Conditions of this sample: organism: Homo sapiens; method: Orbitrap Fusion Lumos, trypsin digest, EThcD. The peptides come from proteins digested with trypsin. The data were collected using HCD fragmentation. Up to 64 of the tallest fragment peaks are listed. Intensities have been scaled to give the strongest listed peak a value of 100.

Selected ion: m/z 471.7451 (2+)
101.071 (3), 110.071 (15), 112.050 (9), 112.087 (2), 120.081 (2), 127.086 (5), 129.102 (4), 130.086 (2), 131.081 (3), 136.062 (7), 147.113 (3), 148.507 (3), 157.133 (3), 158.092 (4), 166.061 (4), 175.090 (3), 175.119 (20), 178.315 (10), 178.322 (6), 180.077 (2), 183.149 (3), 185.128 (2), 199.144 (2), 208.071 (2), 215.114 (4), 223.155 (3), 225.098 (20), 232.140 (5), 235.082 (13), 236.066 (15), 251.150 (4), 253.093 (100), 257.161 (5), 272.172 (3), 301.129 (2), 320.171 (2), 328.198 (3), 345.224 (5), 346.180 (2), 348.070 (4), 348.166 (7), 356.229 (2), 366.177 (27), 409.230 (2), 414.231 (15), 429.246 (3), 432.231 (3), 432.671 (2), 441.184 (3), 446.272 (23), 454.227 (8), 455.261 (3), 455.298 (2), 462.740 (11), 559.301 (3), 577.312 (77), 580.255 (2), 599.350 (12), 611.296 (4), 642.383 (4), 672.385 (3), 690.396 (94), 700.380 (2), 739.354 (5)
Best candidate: DHLMTLGR (99%)
Formula: C39H67N13O12S
Error: +0.4 ppm
Matched intensity: 74%
Bonds covered: 7 of 7
Precursor neutral mass: 941.476 Da
Order not fixed by the main ion series: none
Peak labels:
101.071 3 unknown
110.071 15 immonium H
112.050 9 unknown
112.087 2 immonium R-NH3
120.081 2 unknown
127.086 5 unknown
129.102 4 unknown
130.086 2 unknown
131.081 3 unknown
136.062 7 unknown
147.113 3 unknown
148.507 3 unknown
157.133 3 unknown
158.092 4 y_1-NH3
166.061 4 unknown
175.090 3 unknown
175.119 20 y_1
178.315 10 unknown
178.322 6 unknown
180.077 2 unknown
183.149 3 unknown
185.128 2 unknown
199.144 2 unknown
208.071 2 unknown
215.114 4 y_2-NH3
223.155 3 internal HL-CO
225.098 20 a_2
232.140 5 y_2
235.082 13 b_2-H2O
236.066 15 unknown
251.150 4 internal HL
253.093 100 b_2
257.161 5 unknown
272.172 3 unknown
301.129 2 unknown
320.171 2 unknown
328.198 3 y_3-NH3
345.224 5 y_3
346.180 2 internal LMT
348.070 4 unknown
348.166 7 b_3-H2O
356.229 2 unknown
366.177 27 b_3
409.230 2 unknown
414.231 15 y_7(2+)
429.246 3 y_4-NH3
432.231 3 unknown
432.671 2 unknown
441.184 3 unknown
446.272 23 y_4
454.227 8 unknown
455.261 3 unknown
455.298 2 unknown
462.740 11 parent-H2O(2+)
559.301 3 y_5-H2O
577.312 77 y_5
580.255 2 b_5-H2O
599.350 12 unknown
611.296 4 unknown
642.383 4 unknown
672.385 3 y_6-H2O
690.396 94 y_6
700.380 2 unknown
739.354 5 unknown